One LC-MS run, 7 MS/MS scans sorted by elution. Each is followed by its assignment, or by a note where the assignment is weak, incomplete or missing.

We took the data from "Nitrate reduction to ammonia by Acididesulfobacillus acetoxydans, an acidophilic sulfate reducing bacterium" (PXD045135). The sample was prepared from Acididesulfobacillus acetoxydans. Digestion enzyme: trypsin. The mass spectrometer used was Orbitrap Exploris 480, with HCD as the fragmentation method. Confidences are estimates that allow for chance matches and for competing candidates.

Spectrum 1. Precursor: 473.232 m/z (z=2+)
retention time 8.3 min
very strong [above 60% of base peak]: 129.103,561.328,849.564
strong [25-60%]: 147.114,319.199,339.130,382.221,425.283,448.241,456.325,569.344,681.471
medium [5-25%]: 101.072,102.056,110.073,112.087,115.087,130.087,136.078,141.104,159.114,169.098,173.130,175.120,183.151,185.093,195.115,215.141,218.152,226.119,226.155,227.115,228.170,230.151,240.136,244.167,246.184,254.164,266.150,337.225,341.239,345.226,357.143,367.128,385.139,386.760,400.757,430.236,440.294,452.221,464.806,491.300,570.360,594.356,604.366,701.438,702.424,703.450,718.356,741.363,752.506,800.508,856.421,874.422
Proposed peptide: ADDT[-18.0106]LETAK 30% or AD[-18.0106]DTLETAK 30% or ADD[-18.0106]TLETAK 25%
The doubt is over which residue is modified.
Source protein: Adenylate kinase (adk, A0A8S0WEI5) | Protein positions: 161-169 | Organism: Acididesulfobacillus acetoxydans
Explained peaks for the first candidate: 147.114 is y1 +K, 218.152 is y2 +A, 319.199 is y3 +T, 448.241 is y4 +E, 561.328 is y5 +L, 874.422 is y8 +DDT[-18.0106], 385.139 is b4, 129.103 is y1-H2O, 130.087 is y1-NH3, 430.236 is y4-H2O, 367.128 is b4-H2O, 357.143 is a4, 102.056 is imm(E)

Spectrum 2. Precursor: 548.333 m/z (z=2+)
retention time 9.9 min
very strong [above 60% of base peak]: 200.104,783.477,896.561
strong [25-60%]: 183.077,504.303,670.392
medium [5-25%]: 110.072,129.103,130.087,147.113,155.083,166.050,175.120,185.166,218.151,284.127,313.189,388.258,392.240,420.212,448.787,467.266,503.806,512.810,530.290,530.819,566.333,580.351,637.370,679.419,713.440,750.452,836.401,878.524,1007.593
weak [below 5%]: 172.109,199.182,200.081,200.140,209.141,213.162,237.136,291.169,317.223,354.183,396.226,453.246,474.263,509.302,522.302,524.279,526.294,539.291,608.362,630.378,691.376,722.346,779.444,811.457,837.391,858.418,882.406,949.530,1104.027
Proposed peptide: AQLLD[-18.0106]GKAVAK 85% or anything else 15%
Mods: dehydration on D5 | Molecular formula: C49H86N14O14 | Explained intensity: 69% | Cleavages seen: 8 of 10 | Source protein: Bifunctional protein FolD (folD, A0A8S0WGR9) | Protein positions: 2-12 | Organism: Acididesulfobacillus acetoxydans
Explained peaks: 147.113 is y1 +K, 218.151 is y2 +A, 317.223 is y3 +V, 388.258 is y4 +A, 670.392 is y7 +D[-18.0106]GK, 783.477 is y8 +L, 392.240 is y8^2, 896.561 is y9 +L, 448.787 is y9^2, 512.810 is y10^2 +Q, 200.104 is b2 +AQ, 313.189 is b3 +L, 779.444 is b8, 129.103 is y1-H2O, 130.087 is y1-NH3, 200.140 is y2-H2O, 1007.593 is y10-NH3, 503.806 is y10-H2O^2, 504.303 is y10-NH3^2, 183.077 is b2-NH3, 691.376 is b7-NH3, 172.109 is a2, 396.226 is LD[-18.0106]GK internal

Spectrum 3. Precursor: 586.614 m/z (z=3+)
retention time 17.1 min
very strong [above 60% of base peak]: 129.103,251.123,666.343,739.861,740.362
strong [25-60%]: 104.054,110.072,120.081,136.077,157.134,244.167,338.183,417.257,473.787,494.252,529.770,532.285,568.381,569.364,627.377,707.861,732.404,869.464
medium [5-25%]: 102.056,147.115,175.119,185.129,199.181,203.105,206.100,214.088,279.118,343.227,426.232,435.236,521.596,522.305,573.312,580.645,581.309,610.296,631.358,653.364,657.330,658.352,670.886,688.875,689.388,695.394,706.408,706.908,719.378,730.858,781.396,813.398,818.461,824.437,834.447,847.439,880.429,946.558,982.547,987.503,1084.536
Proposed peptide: MFM[+15.9949]GEYLHTVDGKGR at M+1 99%
Mods: oxidation on M3 | Molecular formula: C76H117N21O23S2 | Explained intensity: 53% | Cleavages seen: 11 of 14 | Source protein: Transcriptional regulator MraZ (mraZ, A0A8S0Y078) | Protein positions: 1-15 | Organism: Acididesulfobacillus acetoxydans
Explained peaks: 175.119 is y1 +R, 417.257 is y4 +GKG, 532.285 is y5 +D, 631.358 is y6 +V, 732.404 is y7 +T, 869.464 is y8 +H, 435.236 is y8^2, 982.547 is y9 +L, 573.312 is y10^2 +Y, 666.343 is y12^2 +GE, 739.861 is y13^2 +M[+15.9949], 813.398 is y14^2 +F, 279.118 is b2 +MF, 426.232 is y8-H2O^2, 707.861 is y13-CH4SO^2, 730.858 is y13-H2O^2, 781.396 is y14-CH4SO^2, 251.123 is a2, 338.183 is HTV internal, 102.056 is imm(E), 104.054 is imm(M), 110.072 is imm(H), 120.081 is imm(F), 136.077 is imm(Y), 740.362 is y13^2 isotope

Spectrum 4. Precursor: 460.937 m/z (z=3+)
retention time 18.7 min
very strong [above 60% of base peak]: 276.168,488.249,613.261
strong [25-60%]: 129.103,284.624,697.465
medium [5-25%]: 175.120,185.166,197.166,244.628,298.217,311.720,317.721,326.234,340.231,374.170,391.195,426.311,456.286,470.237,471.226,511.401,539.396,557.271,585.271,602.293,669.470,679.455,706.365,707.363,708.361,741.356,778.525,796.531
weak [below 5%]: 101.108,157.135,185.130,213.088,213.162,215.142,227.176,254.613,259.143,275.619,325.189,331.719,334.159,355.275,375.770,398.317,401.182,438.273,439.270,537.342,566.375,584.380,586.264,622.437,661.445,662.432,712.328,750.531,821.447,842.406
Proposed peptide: KILALTGVN[-17.0265]PDTR 70% or anything else 30%
Explained peaks: 175.120 is y1 +R, 276.168 is y2 +T, 391.195 is y3 +D, 488.249 is y4 +P, 244.628 is y4^2, 585.271 is y5 +N[-17.0265], 741.356 is y7 +GV, 842.406 is y8 +T, 355.275 is b3 +KIL, 426.311 is b4 +A, 539.396 is b5 +L, 697.465 is b7 +TG, 796.531 is b8 +V, 259.143 is y2-NH3, 374.170 is y3-NH3, 470.237 is y4-H2O, 471.226 is y4-NH3, 284.624 is y5-NH3^2, 334.159 is y6-NH3^2, 622.437 is b6-H2O, 311.720 is b6-H2O^2, 679.455 is b7-H2O, 340.231 is b7-H2O^2, 778.525 is b8-H2O, 438.273 is b9-H2O^2, 101.108 is a1, 398.317 is a4, 511.401 is a5, 669.470 is a7, 157.135 is LA-CO internal, 185.130 is LA internal, 213.088 is PD internal, 215.142 is LT internal, 227.176 is IL internal

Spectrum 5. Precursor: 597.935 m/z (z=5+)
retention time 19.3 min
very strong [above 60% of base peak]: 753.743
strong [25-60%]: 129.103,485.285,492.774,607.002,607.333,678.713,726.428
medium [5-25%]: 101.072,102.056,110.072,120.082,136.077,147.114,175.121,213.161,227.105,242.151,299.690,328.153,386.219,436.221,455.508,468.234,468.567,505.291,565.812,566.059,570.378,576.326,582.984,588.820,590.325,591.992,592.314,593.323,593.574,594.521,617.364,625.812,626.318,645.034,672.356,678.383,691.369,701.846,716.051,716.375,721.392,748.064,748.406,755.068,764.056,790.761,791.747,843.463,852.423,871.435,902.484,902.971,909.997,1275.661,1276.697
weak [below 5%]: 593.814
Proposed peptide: RTQVIQPETLPQVRPAADAPMASRPVR at M+1 90%
Mods: none | Molecular formula: C128H218N42O38S | Explained intensity: 51% | Cleavages seen: 9 of 26 | Source protein: Uncharacterized protein (DEACI_1926, A0A8S0W814) | Protein positions: 257-283 | Organism: Acididesulfobacillus acetoxydans
Explained peaks: 175.121 is y1 +R, 492.774 is y9^2, 909.997 is y17^2, 607.002 is y17^3, 678.383 is y19^3 +TL, 721.392 is y20^3 +E, 753.743 is y21^3 +P, 386.219 is b3 +RTQ, 485.285 is b4 +V, 299.690 is b5^2 +I, 726.428 is b6 +Q, 328.153 is PET internal, 101.072 is imm(Q), 102.056 is imm(E), 607.333 is y17^3 isotope, 678.713 is y19^3 isotope

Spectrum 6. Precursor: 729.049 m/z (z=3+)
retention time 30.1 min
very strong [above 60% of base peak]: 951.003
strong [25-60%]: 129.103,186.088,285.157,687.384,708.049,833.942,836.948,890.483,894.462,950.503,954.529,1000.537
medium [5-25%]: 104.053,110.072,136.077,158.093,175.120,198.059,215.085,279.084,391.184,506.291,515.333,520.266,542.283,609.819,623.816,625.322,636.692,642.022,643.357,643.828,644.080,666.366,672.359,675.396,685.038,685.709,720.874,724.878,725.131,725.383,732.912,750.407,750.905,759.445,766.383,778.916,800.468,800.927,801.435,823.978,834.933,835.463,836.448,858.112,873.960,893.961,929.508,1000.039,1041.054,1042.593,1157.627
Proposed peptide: NAVLDATGVAFN[+0.9840]RLPMNPQR 65% or NAVLDATGVAFNRLPMNPQ[+0.9840]R 5% or anything else 30%
The doubt is over which residue is modified.
Explained peaks for the first candidate: 175.120 is y1 +R, 506.291 is y8^2, 750.905 is y13^2, 801.435 is y14^2 +T, 836.948 is y15^2 +A, 894.462 is y16^2 +D, 951.003 is y17^2 +L, 1000.537 is y18^2 +V, 186.088 is b2 +NA, 285.157 is b3 +V, 836.448 is b16^2, 158.093 is a2, 104.053 is imm(M)

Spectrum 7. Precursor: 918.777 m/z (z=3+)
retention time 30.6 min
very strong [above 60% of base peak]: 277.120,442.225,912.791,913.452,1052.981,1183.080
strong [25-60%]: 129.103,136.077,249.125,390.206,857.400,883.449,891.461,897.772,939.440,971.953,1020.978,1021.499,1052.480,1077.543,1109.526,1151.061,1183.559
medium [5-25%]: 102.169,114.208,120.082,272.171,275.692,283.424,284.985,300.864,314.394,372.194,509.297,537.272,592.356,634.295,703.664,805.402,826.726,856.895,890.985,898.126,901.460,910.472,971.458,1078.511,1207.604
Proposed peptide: EFLFLYDIKM[+15.9949]GNPN[+0.9840]GDPDENRPR 80% or anything else 20%
Explained peaks: 272.171 is y2 +PR, 883.449 is y7, 442.225 is y7^2, 634.295 is y11^2, 857.400 is y15^2, 971.458 is y17^2 +DI, 1052.981 is y18^2 +Y, 1109.526 is y19^2 +L, 1183.080 is y20^2 +F, 277.120 is b2 +EF, 390.206 is b3 +L, 537.272 is b4 +F, 1020.978 is y18-CH4SO^2, 1151.061 is y20-CH4SO^2, 372.194 is b3-H2O, 249.125 is a2, 120.082 is imm(F), 136.077 is imm(Y), 971.953 is y17^2 isotope